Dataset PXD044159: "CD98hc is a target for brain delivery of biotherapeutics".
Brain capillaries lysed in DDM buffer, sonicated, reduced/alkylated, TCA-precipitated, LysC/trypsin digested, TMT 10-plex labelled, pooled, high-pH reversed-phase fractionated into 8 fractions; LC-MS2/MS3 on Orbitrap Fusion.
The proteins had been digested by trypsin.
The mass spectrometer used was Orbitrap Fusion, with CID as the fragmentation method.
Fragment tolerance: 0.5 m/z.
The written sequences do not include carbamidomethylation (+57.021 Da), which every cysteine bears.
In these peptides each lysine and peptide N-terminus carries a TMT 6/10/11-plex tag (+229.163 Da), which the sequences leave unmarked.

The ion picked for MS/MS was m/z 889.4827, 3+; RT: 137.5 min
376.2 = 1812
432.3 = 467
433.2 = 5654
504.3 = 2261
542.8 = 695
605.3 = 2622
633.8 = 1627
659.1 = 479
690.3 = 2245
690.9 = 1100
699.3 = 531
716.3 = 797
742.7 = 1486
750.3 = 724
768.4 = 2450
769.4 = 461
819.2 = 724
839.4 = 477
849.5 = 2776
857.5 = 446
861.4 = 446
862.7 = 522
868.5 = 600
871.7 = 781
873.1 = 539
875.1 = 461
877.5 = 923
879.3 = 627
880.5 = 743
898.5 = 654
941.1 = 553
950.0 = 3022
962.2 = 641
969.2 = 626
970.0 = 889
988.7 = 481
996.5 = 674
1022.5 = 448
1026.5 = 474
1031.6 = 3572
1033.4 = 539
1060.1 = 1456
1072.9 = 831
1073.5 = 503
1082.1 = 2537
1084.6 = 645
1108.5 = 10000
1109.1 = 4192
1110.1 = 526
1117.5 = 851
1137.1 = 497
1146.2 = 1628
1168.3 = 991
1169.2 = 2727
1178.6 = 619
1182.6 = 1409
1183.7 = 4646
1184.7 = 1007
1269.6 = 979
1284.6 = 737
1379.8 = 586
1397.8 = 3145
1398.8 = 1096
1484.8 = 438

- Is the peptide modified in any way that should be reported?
  The answer is no.

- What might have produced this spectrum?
  IQAEQVDAVTLSGEDIYTAGK
How sure: secure, 99%
Next best: none close

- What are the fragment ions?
  376.2 [y1], 433.2 [y2], 504.3 [y3], 605.3 [y4], 633.8 [b10-H2O++], 690.3 [b11-H2O++], 699.3 [b11++], 742.7 [b12++ or y12++], 768.4 [y5], 769.4 [y5 13C], 880.5 [b6-H2O], 898.5 [b6], 941.1 [b16-H2O++], 950.0 [b16++], 1022.5 [b17-H2O++], 1031.6 [b17++], 1082.1 [b18++], 1084.6 [b8], 1108.5 [b19-H2O++ or y8-NH3], 1117.5 [b19++], 1137.1 [b20-H2O++], 1146.2 [b20++], 1182.6 [y9], 1183.7 [b9], 1184.7 [b9 13C], 1269.6 [y10], 1284.6 [b10], 1379.8 [b11-H2O], 1397.8 [b11], 1398.8 [b11 13C], 1484.8 [b12]

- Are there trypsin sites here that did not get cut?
  None present.

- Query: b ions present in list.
  b6, b8, b9, b10, b11, b12, b16, b17, b18, b19 and b20.